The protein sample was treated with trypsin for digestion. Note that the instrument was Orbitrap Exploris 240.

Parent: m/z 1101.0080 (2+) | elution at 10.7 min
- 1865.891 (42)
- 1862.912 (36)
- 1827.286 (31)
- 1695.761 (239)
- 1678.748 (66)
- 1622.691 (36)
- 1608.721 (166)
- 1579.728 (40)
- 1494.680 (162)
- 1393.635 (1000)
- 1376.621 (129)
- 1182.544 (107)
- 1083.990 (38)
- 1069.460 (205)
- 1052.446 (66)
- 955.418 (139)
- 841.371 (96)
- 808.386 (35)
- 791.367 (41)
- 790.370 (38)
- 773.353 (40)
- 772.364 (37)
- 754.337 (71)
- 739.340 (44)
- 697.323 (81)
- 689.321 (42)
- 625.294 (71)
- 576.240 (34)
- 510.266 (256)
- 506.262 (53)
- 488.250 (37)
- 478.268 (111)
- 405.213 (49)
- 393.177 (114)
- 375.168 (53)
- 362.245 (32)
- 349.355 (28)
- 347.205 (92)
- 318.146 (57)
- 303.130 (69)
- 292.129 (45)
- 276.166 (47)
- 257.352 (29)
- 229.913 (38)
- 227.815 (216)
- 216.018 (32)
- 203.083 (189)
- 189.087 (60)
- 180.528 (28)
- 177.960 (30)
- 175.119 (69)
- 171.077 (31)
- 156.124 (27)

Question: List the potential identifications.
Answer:
1. TSFGLSNTPNLNNSEDYATR (0.99)

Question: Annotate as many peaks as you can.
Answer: 171.08 is b2-H2O; 175.12 is y1; 189.09 is b2; 276.17 is y2; 292.13 is internal SFG; 303.13 is internal SNT; 318.15 is b3-H2O; 347.21 is y3; 375.17 is b4-H2O; 393.18 is b4; 405.21 is internal SFGL; 478.27 is a5; 488.25 is b5-H2O; 506.26 is b5; 510.27 is y4; 625.29 is y5; 689.32 is b7-H2O; 697.32 is y12²⁺; 739.34 is y13-NH3²⁺; 754.34 is y6; 790.37 is b8-H2O; 791.37 is b8-NH3; 808.39 is b8; 841.37 is y7; 955.42 is y8; 1069.46 is y9; 1182.54 is y10; 1376.62 is y12-NH3; 1393.64 is y12; 1494.68 is y13; 1608.72 is y14; 1678.75 is y15-NH3; 1695.76 is y15

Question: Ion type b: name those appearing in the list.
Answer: b2, b4, b5 and b8.

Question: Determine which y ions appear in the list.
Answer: y1, y2, y3, y4, y5, y6, y7, y8, y9, y10, y12, y13, y14 and y15.

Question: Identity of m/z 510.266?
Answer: You are looking at y4 at m/z 510.266, which corresponds to the last 4 residues (YATR), charge 1+.

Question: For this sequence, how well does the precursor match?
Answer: The calculated m/z is 1101.0089, so the error is -0.8 ppm.